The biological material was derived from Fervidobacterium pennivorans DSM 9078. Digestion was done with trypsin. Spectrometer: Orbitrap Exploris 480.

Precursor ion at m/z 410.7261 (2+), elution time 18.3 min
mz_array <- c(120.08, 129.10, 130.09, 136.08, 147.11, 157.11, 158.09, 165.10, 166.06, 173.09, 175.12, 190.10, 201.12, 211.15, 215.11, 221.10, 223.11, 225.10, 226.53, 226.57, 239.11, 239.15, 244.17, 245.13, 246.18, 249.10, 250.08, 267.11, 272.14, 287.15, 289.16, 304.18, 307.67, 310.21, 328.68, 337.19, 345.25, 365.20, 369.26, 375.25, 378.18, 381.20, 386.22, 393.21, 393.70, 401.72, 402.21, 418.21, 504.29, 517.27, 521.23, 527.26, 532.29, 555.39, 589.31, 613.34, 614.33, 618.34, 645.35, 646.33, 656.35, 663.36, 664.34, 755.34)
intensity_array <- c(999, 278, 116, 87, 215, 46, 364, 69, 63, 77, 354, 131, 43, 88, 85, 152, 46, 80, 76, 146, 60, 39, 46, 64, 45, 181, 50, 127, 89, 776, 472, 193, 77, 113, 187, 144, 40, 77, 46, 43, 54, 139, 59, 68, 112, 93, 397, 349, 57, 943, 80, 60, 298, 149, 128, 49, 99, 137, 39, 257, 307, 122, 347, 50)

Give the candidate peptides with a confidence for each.
FRVEGGR
Probability correct: 0.99
Next best: n/a

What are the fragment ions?
120.08 -> imm F | 157.11 -> y1-H2O | 158.09 -> y1-NH3 | 175.12 -> y1 | 215.11 -> y2-NH3 | 272.14 -> y3-NH3 | 287.15 -> b2-NH3 | 289.16 -> y3 | 304.18 -> b2 | 328.68 -> y6-NH3++ | 337.19 -> y6++ | 375.25 -> a3 | 386.22 -> b3-NH3 | 401.72 -> p-H2O++ | 402.21 -> p-NH3++ | 418.21 -> y4 | 504.29 -> a4 | 517.27 -> y5 | 532.29 -> b4 | 589.31 -> b5 | 618.34 -> a6 | 646.33 -> b6 | 656.35 -> y6-NH3

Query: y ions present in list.
y1, y3, y4, y5 and y6.

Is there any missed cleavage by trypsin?
Missed cleavages: 1; C-terminal to R2.

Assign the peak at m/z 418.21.
At m/z 418.21: y4, corresponding to the last 4 residues (EGGR), charge 1+.